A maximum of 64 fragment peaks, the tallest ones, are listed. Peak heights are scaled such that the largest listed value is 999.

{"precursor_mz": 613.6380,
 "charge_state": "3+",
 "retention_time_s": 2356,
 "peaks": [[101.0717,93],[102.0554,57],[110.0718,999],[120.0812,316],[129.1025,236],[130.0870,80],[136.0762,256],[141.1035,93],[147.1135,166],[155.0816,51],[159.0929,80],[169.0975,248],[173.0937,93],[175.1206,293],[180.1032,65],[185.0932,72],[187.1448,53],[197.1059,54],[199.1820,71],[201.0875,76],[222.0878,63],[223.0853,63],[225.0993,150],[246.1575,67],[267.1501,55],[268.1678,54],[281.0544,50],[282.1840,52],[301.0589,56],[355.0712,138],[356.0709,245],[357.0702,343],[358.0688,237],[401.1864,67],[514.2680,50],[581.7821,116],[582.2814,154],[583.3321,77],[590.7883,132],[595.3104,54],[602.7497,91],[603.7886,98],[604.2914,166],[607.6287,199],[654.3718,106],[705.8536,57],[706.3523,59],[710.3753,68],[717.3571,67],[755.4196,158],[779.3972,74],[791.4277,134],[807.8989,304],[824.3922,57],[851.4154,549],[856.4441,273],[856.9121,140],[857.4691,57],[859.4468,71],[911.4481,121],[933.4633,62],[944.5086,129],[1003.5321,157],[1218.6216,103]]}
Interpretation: ATIM(ox)GMSQFTTASHIAR (confidence 0.50); or ATIMGM(ox)SQFTTASHIAR (confidence 0.45)
Same sequence; the site is what is uncertain.
Protein: Glycerol kinase (GUT1, P32190); Protein's organism: Saccharomyces cerevisiae; Neutral mass: 1837.892 Da
Annotated peaks, taking the likeliest candidate: 101.0717 -> Q immonium | 110.0718 -> H immonium | 120.0812 -> F immonium | 155.0816 -> b2-H2O | 173.0937 -> b2 | 175.1206 -> y1 | 246.1575 -> y2 | 268.1678 -> b3-H2O | 583.3321 -> y5 | 607.6287 -> parent-H2O³⁺ | 654.3718 -> y6 | 755.4196 -> y7 | 824.3922 -> b16-NH3²⁺ | 1003.5321 -> y9 | 1218.6216 -> y11

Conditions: Source species: Saccharomyces cerevisiae. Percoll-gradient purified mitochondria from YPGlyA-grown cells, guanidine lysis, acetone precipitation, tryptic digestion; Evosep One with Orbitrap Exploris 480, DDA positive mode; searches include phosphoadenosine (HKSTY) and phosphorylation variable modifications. Recorded for this sample: material: mitochondria; genotype: fmp40 deletion; method: Orbitrap Exploris 480, DDA positive mode. The protein sample was treated with trypsin for digestion. Ions fragmented via HCD.